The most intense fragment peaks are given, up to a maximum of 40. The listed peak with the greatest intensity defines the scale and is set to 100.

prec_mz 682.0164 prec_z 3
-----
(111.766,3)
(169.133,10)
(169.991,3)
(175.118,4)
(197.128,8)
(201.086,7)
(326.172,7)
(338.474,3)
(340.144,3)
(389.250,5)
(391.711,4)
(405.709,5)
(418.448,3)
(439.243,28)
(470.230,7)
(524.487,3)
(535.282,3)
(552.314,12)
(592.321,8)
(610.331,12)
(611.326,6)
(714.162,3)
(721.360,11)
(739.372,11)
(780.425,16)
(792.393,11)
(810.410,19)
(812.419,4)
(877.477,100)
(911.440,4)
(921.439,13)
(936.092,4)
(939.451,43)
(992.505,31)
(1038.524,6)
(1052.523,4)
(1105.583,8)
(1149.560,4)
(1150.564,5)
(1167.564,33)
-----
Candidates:
1. EPRGAVEAELDPVEYTLR | 99%
Modifications: none
Elemental formula: C89H142N24O31
Explained intensity: 88%
Bonds covered: 10 of 17
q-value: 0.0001
Stretches of unproven order: E1-V6, V13-E14, T16-L17
Peak identities: 169.13 [internal-PV-CO]; 175.12 [y1]; 197.13 [internal-PV]; 201.09 [internal-EA]; 326.17 [internal-LDP]; 389.25 [y3]; 405.71 [b8++]; 439.24 [y7++]; 470.23 [b9++]; 535.28 [y4-NH3]; 552.31 [y4]; 592.32 [b6-H2O]; 610.33 [b6]; 721.36 [b7-H2O]; 739.37 [b7]; 780.43 [y6]; 792.39 [b8-H2O]; 810.41 [b8]; 877.48 [y7]; 921.44 [b9-H2O]; 939.45 [b9]; 992.51 [y8]; 1105.58 [y9]; 1149.56 [b11-H2O]; 1150.56 [b11-H2O M+1]; 1167.56 [b11]

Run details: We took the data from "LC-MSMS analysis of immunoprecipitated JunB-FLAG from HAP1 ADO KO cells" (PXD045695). The sample is from Homo sapiens. Conditions of this sample: strain: HAP1; material: cells; genotype: ADO knockout, transfected with JUNB-FLAG plasmid; health: chronic myelogenous leukemia derived cell line; treatment: non-targeting control siRNA; dose: 25 nM siRNA; medium: IMDM; extract: JUNB-FLAG immunoprecipitation (Flag-Trap), Arg-C digest. The measurements used Orbitrap Eclipse as the mass spectrometer and HCD for fragmentation.